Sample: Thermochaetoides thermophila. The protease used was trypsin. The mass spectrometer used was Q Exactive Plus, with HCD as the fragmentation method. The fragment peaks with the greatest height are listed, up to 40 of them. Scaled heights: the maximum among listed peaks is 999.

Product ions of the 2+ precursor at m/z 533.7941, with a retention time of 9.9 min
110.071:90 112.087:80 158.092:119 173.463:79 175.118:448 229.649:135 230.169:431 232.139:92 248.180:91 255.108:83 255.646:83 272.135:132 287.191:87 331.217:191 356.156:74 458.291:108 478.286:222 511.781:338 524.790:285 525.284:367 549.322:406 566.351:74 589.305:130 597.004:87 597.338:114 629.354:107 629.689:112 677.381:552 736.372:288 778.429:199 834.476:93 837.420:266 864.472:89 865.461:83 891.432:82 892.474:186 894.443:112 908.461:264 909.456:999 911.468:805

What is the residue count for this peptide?
7 residues.

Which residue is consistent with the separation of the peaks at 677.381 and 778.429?
The interval measures 101.048 and matches threonine (T), residue mass 101.048.

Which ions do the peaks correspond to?
112.09 Imm-R-NH3 | 158.09 y1-NH3 | 175.12 y1 | 230.17 cleaved tag | 272.14 y2-NH3 | 331.22 b1 | 478.29 b2 | 524.79 precursor-H2O^2 | 525.28 precursor-NH3^2 | 549.32 b3 | 589.31 y5 | 677.38 b4 | 736.37 y6 | 778.43 b5 | 864.47 a6 | 892.47 b6

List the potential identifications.
[+229.1629]-TFAQTNR
Confidence in the match: 99%

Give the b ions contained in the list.
b1, b2, b3, b4, b5 and b6.

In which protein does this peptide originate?
Dynein heavy chain, cytoplasmic (CTHT_0038920, G0S3U5, Chaetomium thermophilum), residues 815 to 821.

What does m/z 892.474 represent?
At m/z 892.474: b6, corresponding to the first 6 residues (TFAQTN), charge 1+.